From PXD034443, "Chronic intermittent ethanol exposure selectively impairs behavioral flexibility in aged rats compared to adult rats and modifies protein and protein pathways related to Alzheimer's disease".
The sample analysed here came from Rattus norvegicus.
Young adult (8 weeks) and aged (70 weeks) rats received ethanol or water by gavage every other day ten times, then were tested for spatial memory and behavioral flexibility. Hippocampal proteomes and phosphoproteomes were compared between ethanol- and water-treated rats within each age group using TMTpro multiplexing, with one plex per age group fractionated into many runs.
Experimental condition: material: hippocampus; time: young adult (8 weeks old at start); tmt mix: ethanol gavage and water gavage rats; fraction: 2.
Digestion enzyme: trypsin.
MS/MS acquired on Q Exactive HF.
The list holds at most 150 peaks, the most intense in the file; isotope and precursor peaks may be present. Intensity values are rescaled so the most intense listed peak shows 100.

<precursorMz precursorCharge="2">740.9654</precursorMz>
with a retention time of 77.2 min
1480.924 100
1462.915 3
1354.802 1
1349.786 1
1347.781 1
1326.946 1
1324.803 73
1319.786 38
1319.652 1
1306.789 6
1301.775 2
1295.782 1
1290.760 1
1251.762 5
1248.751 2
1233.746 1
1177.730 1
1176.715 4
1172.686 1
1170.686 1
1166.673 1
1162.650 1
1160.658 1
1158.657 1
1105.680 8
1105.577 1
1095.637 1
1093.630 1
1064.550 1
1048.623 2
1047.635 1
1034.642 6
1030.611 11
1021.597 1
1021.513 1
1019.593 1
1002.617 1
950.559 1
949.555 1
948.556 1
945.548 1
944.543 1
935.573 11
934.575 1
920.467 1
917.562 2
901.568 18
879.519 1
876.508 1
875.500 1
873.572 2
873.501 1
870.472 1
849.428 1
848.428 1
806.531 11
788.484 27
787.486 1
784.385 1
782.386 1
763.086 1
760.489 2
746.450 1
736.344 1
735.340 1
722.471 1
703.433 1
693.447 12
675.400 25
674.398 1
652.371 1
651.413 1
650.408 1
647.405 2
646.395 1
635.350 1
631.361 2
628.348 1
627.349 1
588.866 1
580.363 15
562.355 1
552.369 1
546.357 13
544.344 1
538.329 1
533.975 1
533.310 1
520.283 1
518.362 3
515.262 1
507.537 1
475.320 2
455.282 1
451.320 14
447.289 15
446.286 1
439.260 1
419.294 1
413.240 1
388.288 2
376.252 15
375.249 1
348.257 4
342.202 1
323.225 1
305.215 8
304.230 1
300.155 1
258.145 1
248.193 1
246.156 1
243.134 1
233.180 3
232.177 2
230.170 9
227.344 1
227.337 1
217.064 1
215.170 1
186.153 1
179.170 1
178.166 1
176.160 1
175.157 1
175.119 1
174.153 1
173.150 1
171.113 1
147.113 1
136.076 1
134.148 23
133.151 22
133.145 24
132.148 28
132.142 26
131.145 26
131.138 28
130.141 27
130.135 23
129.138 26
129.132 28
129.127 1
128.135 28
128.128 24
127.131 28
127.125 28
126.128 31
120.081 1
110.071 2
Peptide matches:
1. [+304.2071]-AAVELIEK[+304.2071], secure, 99%
Elemental formula: C55[13C]14H119N11[15N]4O19
Precursor mass error: +0.3 ppm
Bonds covered: 7 of 7
From protein: Monofunctional C1-tetrahydrofolate synthase, mitochondrial (Mthfd1l, B2GUZ3)
Location: 205-212
Stretches of unproven order: none
Peak identities:
reporter ion: 126.128
reporter ion: 127.125
reporter ion: 127.131
reporter ion: 128.128
reporter ion: 128.135
reporter ion: 129.127
reporter ion: 129.132
reporter ion: 129.138
reporter ion: 130.135
reporter ion: 130.141
reporter ion: 131.138
reporter ion: 131.145
reporter ion: 132.142
reporter ion: 132.148
reporter ion: 133.145
reporter ion: 133.151
reporter ion: 134.148
int(AV): 171.113
int(EL): 243.134
int(AVE): 300.155
intact tag: 305.215
int(VEL): 342.202
a1: 348.257
b1: 376.252
int(AVEL): 413.240
a2: 419.294
b2: 447.289
y1: 451.320
a3: 518.362
b3: 546.357
y2-18: 562.355
y2: 580.363
a4: 647.405
b4: 675.400
y3: 693.447
a5: 760.489
b5: 788.484
y4: 806.531
a6: 873.572
b6: 901.568
y5-18: 917.562
y5: 935.573
a7: 1002.617
b7: 1030.611
y6: 1034.642
y7: 1105.680
parent: 1480.924